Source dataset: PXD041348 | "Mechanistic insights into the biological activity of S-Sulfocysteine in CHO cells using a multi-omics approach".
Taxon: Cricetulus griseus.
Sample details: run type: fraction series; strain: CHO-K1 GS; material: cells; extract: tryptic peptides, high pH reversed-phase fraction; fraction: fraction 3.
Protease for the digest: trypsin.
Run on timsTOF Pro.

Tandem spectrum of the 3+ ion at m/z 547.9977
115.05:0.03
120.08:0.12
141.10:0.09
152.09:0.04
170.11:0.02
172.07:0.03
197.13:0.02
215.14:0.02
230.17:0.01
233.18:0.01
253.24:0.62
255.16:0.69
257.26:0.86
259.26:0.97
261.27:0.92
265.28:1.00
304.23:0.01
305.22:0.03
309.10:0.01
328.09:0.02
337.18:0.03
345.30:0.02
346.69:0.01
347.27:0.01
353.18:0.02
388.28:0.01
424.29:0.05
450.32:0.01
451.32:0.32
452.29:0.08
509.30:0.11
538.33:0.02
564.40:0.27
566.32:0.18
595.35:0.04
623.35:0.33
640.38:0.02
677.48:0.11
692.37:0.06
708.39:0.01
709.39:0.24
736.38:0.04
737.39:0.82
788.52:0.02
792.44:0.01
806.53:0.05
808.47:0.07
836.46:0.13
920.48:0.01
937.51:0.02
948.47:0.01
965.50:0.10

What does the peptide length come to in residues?
It contains 10 residues.

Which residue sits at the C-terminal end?
Lysine, i.e. K.

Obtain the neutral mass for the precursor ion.
Subtract 1.00728 from the m/z and multiply the result by 3: 1640.971 Da.

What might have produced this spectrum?
(tmtpro)-FGGGNVELLK(tmtpro) (confident)

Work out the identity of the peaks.
451.32 (y(1)+); 564.40 (y(2)+); 677.48 (y(3)+); 806.53 (y(4)+); 509.30 (b(2)+); 566.32 (b(3)+); 623.35 (b(4)+); 737.39 (b(5)+); 836.46 (b(6)+); 965.50 (b(7)+); 788.52 (y(4)-H2O+); 948.47 (b(7)-NH3+); 424.29 (a(1)+); 538.33 (a(3)+); 595.35 (a(4)+); 709.39 (a(5)+); 808.47 (a(6)+); 172.07 (int GGG); 120.08 (imm(F))

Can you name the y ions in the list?
y1, y2, y3 and y4.

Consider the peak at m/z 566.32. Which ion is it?
You are looking at b(3)+ at m/z 566.32, which corresponds to the first 3 residues (FGG), charge 1+.

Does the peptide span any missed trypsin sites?
None present.